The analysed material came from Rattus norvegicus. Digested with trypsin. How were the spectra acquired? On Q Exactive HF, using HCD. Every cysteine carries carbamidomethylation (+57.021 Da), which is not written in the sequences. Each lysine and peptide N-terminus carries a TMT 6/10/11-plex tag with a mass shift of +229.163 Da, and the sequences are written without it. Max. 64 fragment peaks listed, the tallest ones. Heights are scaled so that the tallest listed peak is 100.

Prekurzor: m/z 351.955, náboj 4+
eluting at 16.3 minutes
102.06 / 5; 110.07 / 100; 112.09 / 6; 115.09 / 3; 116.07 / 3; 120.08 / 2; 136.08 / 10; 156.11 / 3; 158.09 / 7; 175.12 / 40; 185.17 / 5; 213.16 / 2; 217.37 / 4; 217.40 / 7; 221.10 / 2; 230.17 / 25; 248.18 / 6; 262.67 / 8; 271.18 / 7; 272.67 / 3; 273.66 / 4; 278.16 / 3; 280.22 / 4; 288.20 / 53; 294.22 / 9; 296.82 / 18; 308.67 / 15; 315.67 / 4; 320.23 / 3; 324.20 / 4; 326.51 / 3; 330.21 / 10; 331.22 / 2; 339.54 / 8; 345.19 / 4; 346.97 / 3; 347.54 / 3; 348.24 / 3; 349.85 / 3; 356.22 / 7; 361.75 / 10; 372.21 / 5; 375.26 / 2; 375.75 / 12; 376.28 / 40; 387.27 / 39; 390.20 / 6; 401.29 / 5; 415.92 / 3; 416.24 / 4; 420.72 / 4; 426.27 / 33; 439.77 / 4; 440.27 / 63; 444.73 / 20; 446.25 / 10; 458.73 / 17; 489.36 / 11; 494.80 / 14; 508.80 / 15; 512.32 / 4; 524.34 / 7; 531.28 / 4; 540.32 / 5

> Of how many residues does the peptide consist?
Residues: 7.

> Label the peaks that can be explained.
mz,ion
376.28,y1
489.36,y2
345.19,b1
308.67,b3^2
390.20,b4^2
458.73,b5^2
110.07,H immonium
112.09,R-NH3 immonium
136.08,Y immonium
230.17,intact tag

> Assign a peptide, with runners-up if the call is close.
#1 DRDYHLK (confident)

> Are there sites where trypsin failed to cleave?
The missed-cleavage count is 1, with no cut after R2.

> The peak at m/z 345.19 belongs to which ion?
That's b1 at m/z 345.19, in other words the first residue (D), charge 1+.

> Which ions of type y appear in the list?
y1 and y2.